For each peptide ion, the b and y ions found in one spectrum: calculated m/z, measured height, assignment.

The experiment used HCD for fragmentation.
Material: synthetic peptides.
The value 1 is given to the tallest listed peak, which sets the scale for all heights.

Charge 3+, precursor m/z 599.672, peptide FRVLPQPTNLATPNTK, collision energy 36
[
    147.113   0.070 = y1
    248.160   0.110 = y2
    258.668   0.040 = b4++
    304.177   0.080 = b2
    307.195   0.220 = b5++
    362.203   0.060 = y3
    371.224   0.090 = b6++
    403.245   0.120 = b3
    459.256   0.840 = y4
    470.274   0.040 = b8++
    516.329   0.930 = b4
    528.788   0.040 = y10++
    560.304   0.250 = y5
    583.838   0.030 = b10++
    631.341   0.290 = y6
    741.441   1.000 = b6
    744.425   0.110 = y7
    858.468   0.200 = y8
    939.541   0.040 = b8
    959.516   0.070 = y9
    1053.584   0.090 = b9
    1056.568   0.110 = y10
]

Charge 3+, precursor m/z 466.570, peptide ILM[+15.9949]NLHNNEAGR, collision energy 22
[
    227.175   0.120 = b2
    303.178   0.020 = y3
    374.211   0.020 = b3
    399.186   0.030 = y7++
    432.220   0.010 = y4
    455.728   0.020 = y8++
    512.750   0.110 = y9++
    546.263   0.020 = y5
    548.266   0.010 = b9++
    586.267   1.000 = y10++
    642.809   0.580 = y11++
    660.306   0.030 = y6
    797.365   0.020 = y7
]

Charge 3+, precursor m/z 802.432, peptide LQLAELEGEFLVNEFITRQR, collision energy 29
[
    175.119   0.020 = y1
    242.150   0.510 = b2
    303.178   0.010 = y2
    355.234   0.120 = b3
    426.271   0.030 = b4
    555.314   0.030 = b5
    638.362   0.030 = y10++
    711.896   0.050 = y11++
    776.418   0.030 = y12++
    804.928   0.280 = y13++
    820.479   0.020 = y6
    869.450   0.260 = y14++
    925.992   0.310 = y15++
    990.513   0.370 = y16++
    1026.031   0.680 = y17++
    1082.573   1.000 = y18++
    1146.603   0.020 = y19++
]

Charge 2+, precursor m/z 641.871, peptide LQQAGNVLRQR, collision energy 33
[
    175.119   0.708 = y1
    242.150   1.000 = b2
    303.178   0.240 = y2
    370.208   0.323 = b3
    441.246   0.062 = b4
    457.270   0.177 = y8++
    521.299   0.594 = y9++
    585.329   0.531 = y10++
    842.495   0.229 = y7
    913.533   0.198 = y8
    980.564   0.229 = b9
    1041.591   0.344 = y9
    1108.622   0.344 = b10
]

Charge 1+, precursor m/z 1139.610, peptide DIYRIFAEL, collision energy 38
[
    229.118   0.870 = b2
    392.182   0.377 = b3
    479.250   0.078 = y4
    548.283   0.987 = b4
    661.367   0.117 = b5
    748.435   0.104 = y6
    808.435   0.156 = b6
    879.472   0.156 = b7
    911.499   0.805 = y7
    1008.515   0.260 = b8
    1024.583   1.000 = y8
]

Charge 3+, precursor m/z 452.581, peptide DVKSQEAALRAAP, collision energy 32
[
    116.071   0.980 = y1
    187.108   0.970 = y2
    215.103   0.180 = b2
    279.648   0.030 = b5++
    299.687   0.010 = y6++
    343.198   0.040 = b3
    344.169   0.060 = b6++
    414.246   0.280 = y4
    430.230   0.040 = b4
    527.330   0.580 = y5
    549.799   0.100 = b10++
    558.288   0.190 = b5
    571.320   0.270 = y11++
    585.317   0.100 = b11++
    598.367   1.000 = y6
    620.836   0.090 = b12++
    669.404   0.370 = y7
    687.331   0.290 = b6
    758.368   0.050 = b7
    798.447   0.070 = y8
    926.505   0.020 = y9
    1013.537   0.030 = y10
]

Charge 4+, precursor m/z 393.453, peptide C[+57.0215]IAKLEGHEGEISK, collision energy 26
[
    147.113   0.604 = y1
    234.145   0.510 = y2
    274.122   0.229 = b2
    345.159   0.115 = b3
    347.229   0.208 = y3
    400.201   0.073 = y7++
    409.551   0.167 = y11+++
    428.712   0.427 = y8++
    433.230   1.000 = y12+++
    455.234   0.125 = b8++
    470.924   0.406 = y13+++
    493.233   0.208 = y9++
    533.293   0.333 = y5
    548.266   0.073 = b10++
    549.775   0.750 = y10++
    612.788   0.438 = b11++
    613.822   0.229 = y11++
    649.341   0.250 = y12++
    662.336   0.323 = y6
    772.402   0.052 = b7
]

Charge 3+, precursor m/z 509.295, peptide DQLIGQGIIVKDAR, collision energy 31
[
    175.119   0.080 = y1
    244.093   1.000 = b2
    246.156   0.650 = y2
    294.677   0.020 = y5++
    351.219   0.040 = y6++
    357.177   0.310 = b3
    361.183   0.060 = y3
    407.761   0.010 = y7++
    436.272   0.130 = y8++
    470.261   0.030 = b4
    489.278   0.140 = y4
    500.301   0.110 = y9++
    527.282   0.010 = b5
    528.812   0.910 = y10++
    585.354   0.650 = y11++
    588.346   0.200 = y5
    641.896   0.430 = y12++
    655.341   0.020 = b6
    701.430   0.390 = y6
    814.515   0.060 = y7
    871.536   0.270 = y8
    999.595   0.020 = y9
    1056.616   0.190 = y10
]

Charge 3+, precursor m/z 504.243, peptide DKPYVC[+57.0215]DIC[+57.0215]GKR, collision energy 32
[
    175.119   0.110 = y1
    244.129   0.110 = b2
    260.637   0.050 = y4++
    303.214   0.010 = y2
    317.179   0.100 = y5++
    360.235   0.130 = y3
    454.707   0.140 = y7++
    504.245   0.280 = b4
    520.266   0.380 = y4
    585.773   0.230 = y9++
    603.314   0.040 = b5
    633.350   0.180 = y5
    634.300   1.000 = y10++
    748.377   0.180 = y6
    763.344   0.020 = b6
    878.371   0.070 = b7
    908.408   0.440 = y7
    991.455   0.010 = b8
    1007.476   0.360 = y8
    1170.539   0.120 = y9
]